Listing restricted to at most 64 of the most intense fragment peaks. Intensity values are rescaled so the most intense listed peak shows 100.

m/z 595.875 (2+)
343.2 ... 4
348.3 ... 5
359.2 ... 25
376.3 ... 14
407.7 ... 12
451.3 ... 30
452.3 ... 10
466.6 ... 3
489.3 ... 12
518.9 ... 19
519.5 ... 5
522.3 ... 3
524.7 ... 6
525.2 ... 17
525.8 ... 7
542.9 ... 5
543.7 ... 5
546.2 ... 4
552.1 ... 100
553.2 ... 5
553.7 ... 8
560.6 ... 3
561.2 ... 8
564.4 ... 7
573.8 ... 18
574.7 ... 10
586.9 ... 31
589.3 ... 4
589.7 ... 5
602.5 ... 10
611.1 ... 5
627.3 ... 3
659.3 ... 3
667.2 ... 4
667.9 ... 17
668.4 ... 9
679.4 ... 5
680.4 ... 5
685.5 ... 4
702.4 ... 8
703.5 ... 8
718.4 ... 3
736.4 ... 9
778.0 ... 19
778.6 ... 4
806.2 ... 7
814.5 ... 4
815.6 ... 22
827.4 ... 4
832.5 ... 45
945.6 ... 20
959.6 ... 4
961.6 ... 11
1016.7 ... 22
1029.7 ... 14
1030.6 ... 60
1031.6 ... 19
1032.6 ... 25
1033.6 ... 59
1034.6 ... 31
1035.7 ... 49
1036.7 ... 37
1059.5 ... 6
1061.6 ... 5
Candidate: (tmtpro)-ALLTELAR, probability 99%
Calculated mass: 1189.7355 Da
Matched intensity: 24%
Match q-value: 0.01
Observed mass: 1189.735 Da
Order not fixed by the main ion series: none
Fragment matches:
343.2 ... 4 unknown
348.3 ... 5 a1
359.2 ... 25 y3
376.3 ... 14 b1
407.7 ... 12 unknown
451.3 ... 30 unknown
452.3 ... 10 unknown
466.6 ... 3 unknown
489.3 ... 12 b2
518.9 ... 19 unknown
519.5 ... 5 unknown
522.3 ... 3 unknown
524.7 ... 6 unknown
525.2 ... 17 unknown
525.8 ... 7 unknown
542.9 ... 5 unknown
543.7 ... 5 unknown
546.2 ... 4 unknown
552.1 ... 100 unknown
553.2 ... 5 unknown
553.7 ... 8 unknown
560.6 ... 3 unknown
561.2 ... 8 unknown
564.4 ... 7 unknown
573.8 ... 18 unknown
574.7 ... 10 unknown
586.9 ... 31 parent-H2O++
589.3 ... 4 y5
589.7 ... 5 unknown
602.5 ... 10 b3
611.1 ... 5 unknown
627.3 ... 3 unknown
659.3 ... 3 unknown
667.2 ... 4 unknown
667.9 ... 17 unknown
668.4 ... 9 unknown
679.4 ... 5 unknown
680.4 ... 5 unknown
685.5 ... 4 unknown
702.4 ... 8 y6
703.5 ... 8 b4
718.4 ... 3 unknown
736.4 ... 9 unknown
778.0 ... 19 unknown
778.6 ... 4 unknown
806.2 ... 7 unknown
814.5 ... 4 b5-H2O
815.6 ... 22 y7
827.4 ... 4 unknown
832.5 ... 45 b5
945.6 ... 20 b6
959.6 ... 4 unknown
961.6 ... 11 unknown
1016.7 ... 22 b7
1029.7 ... 14 unknown
1030.6 ... 60 unknown
1031.6 ... 19 unknown
1032.6 ... 25 unknown
1033.6 ... 59 unknown
1034.6 ... 31 unknown
1035.7 ... 49 unknown
1036.7 ... 37 unknown
1059.5 ... 6 unknown
1061.6 ... 5 unknown

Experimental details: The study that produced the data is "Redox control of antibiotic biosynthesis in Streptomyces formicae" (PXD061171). Material from Streptomyces formicae was analysed. Recorded for this sample: material: whole-cell biomass; medium: SFM agar; time: 5 days growth. The proteins were cleaved with trypsin. The instrument was Orbitrap Eclipse, and the fragmentation method was CID. Fragment masses are of low resolution, good to about 0.5 m/z.